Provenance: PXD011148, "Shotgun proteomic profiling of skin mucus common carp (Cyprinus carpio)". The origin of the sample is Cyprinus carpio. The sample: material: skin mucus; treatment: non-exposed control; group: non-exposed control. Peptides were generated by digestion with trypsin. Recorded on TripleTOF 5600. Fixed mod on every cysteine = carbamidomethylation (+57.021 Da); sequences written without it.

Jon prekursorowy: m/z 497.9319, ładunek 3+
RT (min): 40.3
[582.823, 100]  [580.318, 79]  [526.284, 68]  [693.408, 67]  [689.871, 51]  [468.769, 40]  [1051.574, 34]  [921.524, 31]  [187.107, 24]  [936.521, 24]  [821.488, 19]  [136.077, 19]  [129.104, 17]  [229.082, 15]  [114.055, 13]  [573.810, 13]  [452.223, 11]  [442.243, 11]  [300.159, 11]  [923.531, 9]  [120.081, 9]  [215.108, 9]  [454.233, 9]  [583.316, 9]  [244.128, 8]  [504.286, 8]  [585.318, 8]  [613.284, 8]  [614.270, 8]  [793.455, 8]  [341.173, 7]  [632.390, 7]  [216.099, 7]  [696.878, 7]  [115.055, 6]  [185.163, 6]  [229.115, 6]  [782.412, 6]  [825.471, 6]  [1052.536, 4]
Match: [+42.0106]-ADVIDDKIKNYR
Match confidence: almost certain, 99%
Elemental formula: C65H106N18O22; Calculated monoisotopic mass: 1490.7729 Da; Precursor error: +0.6 ppm; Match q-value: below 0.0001; Order taken from the database: N10-R12
Ions assigned: y3 452.223; y4 580.318; y5 693.408; y6 821.488; y7 936.521; y7++ 468.769; y8 1051.574; y8++ 526.284; y9++ 582.823; y11++ 689.871; b1 114.055; b2 229.082; y9-H2O++ 573.810; a3 300.159; int DK 244.128; Y immonium 136.077